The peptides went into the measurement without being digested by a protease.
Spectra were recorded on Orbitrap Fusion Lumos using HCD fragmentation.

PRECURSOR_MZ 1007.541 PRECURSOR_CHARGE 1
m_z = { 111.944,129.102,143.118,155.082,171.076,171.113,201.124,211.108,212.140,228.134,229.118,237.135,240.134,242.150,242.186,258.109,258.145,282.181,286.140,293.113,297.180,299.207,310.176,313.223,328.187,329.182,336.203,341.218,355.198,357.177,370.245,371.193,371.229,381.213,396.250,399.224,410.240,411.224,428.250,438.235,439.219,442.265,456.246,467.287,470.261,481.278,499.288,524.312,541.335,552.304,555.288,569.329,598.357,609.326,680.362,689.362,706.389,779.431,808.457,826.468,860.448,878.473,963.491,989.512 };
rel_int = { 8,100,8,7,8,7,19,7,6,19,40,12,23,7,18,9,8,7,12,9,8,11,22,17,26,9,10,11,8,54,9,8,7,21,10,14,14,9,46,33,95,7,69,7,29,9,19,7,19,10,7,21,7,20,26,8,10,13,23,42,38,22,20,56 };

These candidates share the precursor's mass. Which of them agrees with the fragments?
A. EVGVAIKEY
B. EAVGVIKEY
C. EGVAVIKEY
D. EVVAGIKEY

Best fit: D

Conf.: 99%
Ion assignments:
m/z 439.219: y3
m/z 456.246: b5
m/z 428.250: a5
m/z 826.468: b8
m/z 229.118: b2
m/z 438.235: b5-18
m/z 680.362: y6
m/z 328.187: b3
m/z 808.457: b8-18
m/z 240.134: int KE-18
m/z 381.213: b4-18
m/z 569.329: b6
m/z 609.326: y5
m/z 201.124: a2
m/z 541.335: a6
m/z 228.134: int VAG
m/z 242.186: int IK
m/z 399.224: b4
m/z 779.431: y7
m/z 299.207: int GIK
m/z 341.218: int VAGI
m/z 552.304: y4
m/z 293.113: y2-18
m/z 370.245: int AGIK
m/z 143.118: int VA-28
m/z 258.145: int KE
m/z 371.229: a4
m/z 242.150: int AGI
m/z 171.113: int VA